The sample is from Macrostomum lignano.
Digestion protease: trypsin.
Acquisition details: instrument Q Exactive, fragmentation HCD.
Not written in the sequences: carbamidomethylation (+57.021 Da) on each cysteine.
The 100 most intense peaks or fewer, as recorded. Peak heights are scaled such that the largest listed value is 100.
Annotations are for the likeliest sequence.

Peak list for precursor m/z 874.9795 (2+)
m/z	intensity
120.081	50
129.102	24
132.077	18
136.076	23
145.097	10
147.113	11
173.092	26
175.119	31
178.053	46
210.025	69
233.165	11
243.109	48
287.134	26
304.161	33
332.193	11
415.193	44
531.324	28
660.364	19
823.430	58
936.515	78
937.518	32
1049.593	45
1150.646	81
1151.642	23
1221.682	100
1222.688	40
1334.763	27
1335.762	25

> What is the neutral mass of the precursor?
1747.944 Da, where the mass equals 2 times (m/z − 1.00728).

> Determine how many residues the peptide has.
Residue count: 16.

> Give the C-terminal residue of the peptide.
Arginine, i.e. R.

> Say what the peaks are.
136.076 [Y immonium] | 145.097 [a2+] | 173.092 [b2+] | 175.119 [y1+] | 243.109 [int. NQ] | 287.134 [b3+] | 415.193 [b4+] | 531.324 [y5+] | 660.364 [y6+] | 823.430 [y7+] | 936.515 [y8+] | 937.518 [y8+ M+1] | 1049.593 [y9+] | 1150.646 [y10+] | 1151.642 [y10+ M+1] | 1221.682 [y11+] | 1222.688 [y11+ M+1] | 1334.763 [y12+] | 1335.762 [y12+ M+1]

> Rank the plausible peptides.
TANQLATILYEAATLR (near certain)

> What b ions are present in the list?
b2, b3 and b4.

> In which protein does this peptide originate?
Histidine kinase/HSP90-like ATPase domain-containing protein (BOX15_Mlig026879g2, A0A267DKT5), residues 709 to 724; number of other genes with the same peptide: 5.